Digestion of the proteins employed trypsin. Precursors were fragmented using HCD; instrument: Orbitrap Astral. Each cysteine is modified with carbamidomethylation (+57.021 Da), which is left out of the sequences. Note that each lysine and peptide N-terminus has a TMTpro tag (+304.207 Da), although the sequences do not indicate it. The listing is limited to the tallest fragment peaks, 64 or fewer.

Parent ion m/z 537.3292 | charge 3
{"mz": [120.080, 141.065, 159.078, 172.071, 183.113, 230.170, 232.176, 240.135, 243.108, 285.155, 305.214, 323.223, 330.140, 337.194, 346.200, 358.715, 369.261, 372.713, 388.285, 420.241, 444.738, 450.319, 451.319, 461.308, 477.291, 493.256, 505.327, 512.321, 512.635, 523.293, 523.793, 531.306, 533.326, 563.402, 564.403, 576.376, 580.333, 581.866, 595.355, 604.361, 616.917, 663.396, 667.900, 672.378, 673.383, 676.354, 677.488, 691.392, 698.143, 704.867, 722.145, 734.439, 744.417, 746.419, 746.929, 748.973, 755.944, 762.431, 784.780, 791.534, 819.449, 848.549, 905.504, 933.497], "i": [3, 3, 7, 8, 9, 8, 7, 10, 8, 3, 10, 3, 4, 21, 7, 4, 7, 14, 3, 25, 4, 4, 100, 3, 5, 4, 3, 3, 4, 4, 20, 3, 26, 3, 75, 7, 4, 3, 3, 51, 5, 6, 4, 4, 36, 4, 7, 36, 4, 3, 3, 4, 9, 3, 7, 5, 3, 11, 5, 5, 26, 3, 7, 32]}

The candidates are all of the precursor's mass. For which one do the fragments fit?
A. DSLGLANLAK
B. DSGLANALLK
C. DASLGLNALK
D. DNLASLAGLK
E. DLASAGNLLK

Which one? E, DLASAGNLLK. Matched b and y ion counts: 2 for A, 5 for B, 4 for C, 3 for D and 12 for E.

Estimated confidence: 0.99
Marked peaks: 141.065 -> internal-AS-H2O, 159.078 -> internal-AS, 172.071 -> internal-GN, 243.108 -> internal-AGN, 285.155 -> internal-GNL, 305.214 -> cleaved tag, 330.140 -> internal-SAGN, 420.241 -> b1, 451.319 -> y1, 505.327 -> a2, 533.326 -> b2, 564.403 -> y2, 604.361 -> b3, 663.396 -> a4, 673.383 -> b4-H2O, 677.488 -> y3, 691.392 -> b4, 734.439 -> a5, 744.417 -> b5-H2O, 762.431 -> b5, 791.534 -> y4, 819.449 -> b6, 848.549 -> y5, 905.504 -> a7, 933.497 -> b7